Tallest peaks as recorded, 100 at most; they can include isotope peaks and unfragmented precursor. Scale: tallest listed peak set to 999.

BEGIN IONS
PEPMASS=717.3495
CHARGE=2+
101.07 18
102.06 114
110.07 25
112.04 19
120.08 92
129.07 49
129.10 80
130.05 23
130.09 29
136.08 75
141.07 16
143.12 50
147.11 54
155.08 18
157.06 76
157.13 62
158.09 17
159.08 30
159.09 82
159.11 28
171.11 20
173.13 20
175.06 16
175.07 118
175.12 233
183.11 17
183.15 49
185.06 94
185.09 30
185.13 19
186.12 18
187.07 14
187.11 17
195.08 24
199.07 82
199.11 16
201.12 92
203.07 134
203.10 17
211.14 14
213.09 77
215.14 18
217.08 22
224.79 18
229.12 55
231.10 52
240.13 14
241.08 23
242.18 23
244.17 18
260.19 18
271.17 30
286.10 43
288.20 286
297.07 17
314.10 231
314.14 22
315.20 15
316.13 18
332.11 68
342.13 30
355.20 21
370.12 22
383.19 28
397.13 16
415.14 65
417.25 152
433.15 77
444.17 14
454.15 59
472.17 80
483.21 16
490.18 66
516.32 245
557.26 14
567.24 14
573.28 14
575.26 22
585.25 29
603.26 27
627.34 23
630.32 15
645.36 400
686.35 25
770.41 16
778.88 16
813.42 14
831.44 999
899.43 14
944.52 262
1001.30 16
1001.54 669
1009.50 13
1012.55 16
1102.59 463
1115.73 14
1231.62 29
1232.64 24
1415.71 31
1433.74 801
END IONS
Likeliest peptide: N[Deamidated]SETGLWEVEIR
Estimated confidence: high, 99%
Mods: deamidation on N1
Elemental formula: C62H96N16O23
Theoretical neutral mass: 1432.6834 Da
Mass error: +0.7 ppm
Intensity explained: 70%
Cleavages seen: 10 of 11
Source protein: Large ribosomal subunit protein uL6 alpha-beta domain-containing protein (BJF96_g2285, A0A2J8ETP8)
Position in protein: 106-117
Fragment ions: 102.06 E immonium, 141.07 int. TG-H2O, 143.12 int. GL-CO, 158.09 y1-NH3, 159.08 int. TG, 159.09 W immonium, 171.11 int. GL, 175.07 a2, 175.12 y1, 185.06 b2-H2O, 199.07 int. SE-H2O, 201.12 int. EV-CO, 203.07 b2, 203.10 int. ET-CO, 213.09 int. ET-H2O, 217.08 int. SE, 229.12 int. EV, 231.10 int. ET, 271.17 y2-NH3, 288.20 y2, 314.10 b3-H2O, 316.13 int. WE, 332.11 b3, 415.14 b4-H2O, 417.25 y3, 433.15 b4, 472.17 b5-H2O, 490.18 b5, 516.32 y4, 575.26 a6, 585.25 b6-H2O, 603.26 b6, 627.34 y5-H2O, 645.36 y5, 813.42 y6-H2O, 831.44 y6, 944.52 y7, 1001.54 y8, 1102.59 y9

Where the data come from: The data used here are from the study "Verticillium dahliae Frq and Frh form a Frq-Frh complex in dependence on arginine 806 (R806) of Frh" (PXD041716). The material is from Verticillium dahliae JR2. Experimental condition: strain: JR2; material: mycelium; medium: simulated xylem medium; time: 2 days; extract: GFP pull-down eluate. Digested with trypsin. Data acquired on Q Exactive HF. Multiply charged fragments may be listed at their singly charged m/z, since the data were charge-deconvoluted.